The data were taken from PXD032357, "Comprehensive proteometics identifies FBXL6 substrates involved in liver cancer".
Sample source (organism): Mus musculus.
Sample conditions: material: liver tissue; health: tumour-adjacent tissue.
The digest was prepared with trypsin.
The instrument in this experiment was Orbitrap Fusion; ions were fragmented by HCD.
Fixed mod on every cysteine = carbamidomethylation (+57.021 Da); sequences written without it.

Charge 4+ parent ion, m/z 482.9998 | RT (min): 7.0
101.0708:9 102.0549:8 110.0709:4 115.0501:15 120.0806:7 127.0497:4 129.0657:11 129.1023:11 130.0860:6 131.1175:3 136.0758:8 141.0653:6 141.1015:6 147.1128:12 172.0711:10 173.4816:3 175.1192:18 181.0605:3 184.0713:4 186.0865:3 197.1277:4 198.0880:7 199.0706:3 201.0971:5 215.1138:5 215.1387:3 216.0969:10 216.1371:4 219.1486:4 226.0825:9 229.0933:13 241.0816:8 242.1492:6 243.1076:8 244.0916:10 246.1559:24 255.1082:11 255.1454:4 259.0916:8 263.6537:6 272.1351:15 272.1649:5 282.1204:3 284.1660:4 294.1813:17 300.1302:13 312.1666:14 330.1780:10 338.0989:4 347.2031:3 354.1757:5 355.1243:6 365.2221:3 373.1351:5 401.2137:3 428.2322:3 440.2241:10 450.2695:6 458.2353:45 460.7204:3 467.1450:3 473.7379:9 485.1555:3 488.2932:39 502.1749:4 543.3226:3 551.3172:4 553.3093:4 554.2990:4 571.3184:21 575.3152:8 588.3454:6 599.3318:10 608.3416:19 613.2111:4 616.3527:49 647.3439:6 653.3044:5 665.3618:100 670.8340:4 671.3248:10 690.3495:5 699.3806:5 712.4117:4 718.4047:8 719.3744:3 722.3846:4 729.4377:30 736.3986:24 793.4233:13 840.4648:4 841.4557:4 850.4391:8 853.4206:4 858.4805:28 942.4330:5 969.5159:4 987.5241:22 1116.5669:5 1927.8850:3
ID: K(+114.04)SQLQNEEELQK(+114.04)AR
Confidence: high
Competing matches: -
Error: -0.6 ppm; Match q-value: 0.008; Protein match: Cytochrome P450 4A14 (Cyp4a14, O35728); Protein's organism: Mus musculus; Neutral mass: 1927.970 Da; Residues whose order the peaks leave open: K1-S2
Identified fragments:
- y4, 616.3527
- b3, 458.2353
- y3, 488.2932
- y5, 729.4377
- y6, 858.4805
- y2, 246.1559
- y7, 987.5241
- b4, 571.3184
- y1, 175.1192
- b2-H2O, 312.1666
- b3-H2O, 440.2241
- b2, 330.1780
- y10-NH3 2+, 671.3248
- y4-NH3, 599.3318
- Imm-Q, 101.0708
- Imm-E, 102.0549
- internal NEE-H2O, 355.1243
- internal NEE, 373.1351
- b5, 699.3806
- y8, 1116.5669
- y10-H2O 2+, 670.8340
- y7-H2O, 969.5159
- b4-NH3, 554.2990
- y6-NH3, 841.4557
- b4-H2O, 553.3093
- y6-H2O, 840.4648
- y5-NH3, 712.4117
- internal NEEE, 502.1749
- a4, 543.3226
- y5 2+, 365.2221